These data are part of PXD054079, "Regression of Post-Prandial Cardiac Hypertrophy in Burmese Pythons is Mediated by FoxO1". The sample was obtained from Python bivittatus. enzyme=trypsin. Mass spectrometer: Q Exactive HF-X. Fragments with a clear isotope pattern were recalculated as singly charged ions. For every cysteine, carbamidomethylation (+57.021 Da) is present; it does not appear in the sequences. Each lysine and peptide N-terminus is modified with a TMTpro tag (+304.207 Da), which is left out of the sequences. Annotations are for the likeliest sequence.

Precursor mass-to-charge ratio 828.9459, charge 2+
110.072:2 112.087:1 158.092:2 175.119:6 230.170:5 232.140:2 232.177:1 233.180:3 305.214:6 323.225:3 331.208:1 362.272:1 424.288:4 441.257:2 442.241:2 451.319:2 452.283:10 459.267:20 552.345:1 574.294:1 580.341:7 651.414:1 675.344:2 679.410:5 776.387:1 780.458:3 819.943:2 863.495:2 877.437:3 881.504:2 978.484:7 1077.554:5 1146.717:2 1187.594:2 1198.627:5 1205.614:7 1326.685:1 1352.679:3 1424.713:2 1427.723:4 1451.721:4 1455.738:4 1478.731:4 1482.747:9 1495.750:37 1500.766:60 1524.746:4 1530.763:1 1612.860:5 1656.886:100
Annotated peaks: 175.119 y1 | 232.140 y2 | 331.208 y3 | 459.267 y4 | 574.294 y5 | 675.344 y6 | 776.387 y7 | 877.437 y8 | 978.484 y9 | 1077.554 y10 | 1205.614 y11 | 452.283 b1 | 580.341 b2 | 679.410 b3 | 780.458 b4 | 881.504 b5 | 1198.627 b8 | 1326.685 b9 | 158.092 y1-NH3 | 441.257 y4-H2O | 442.241 y4-NH3 | 1187.594 y11-H2O | 863.495 b5-H2O | 424.288 a1 | 552.345 a2 | 651.414 a3 | 819.943 p-H2O++ | 1656.886 p | 112.087 imm(R-NH3) | 305.214 tag ion
Ranked matches: {"FQVTTTTDQVGR": 0.99}
Elemental formula: C65[13C]7H118N18[15N]2O24; Precursor mass error: -1.9 ppm; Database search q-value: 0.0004; Taxon: Python bivittatus; Observed mass: 1655.877 Da; Order not fixed by the main ion series: none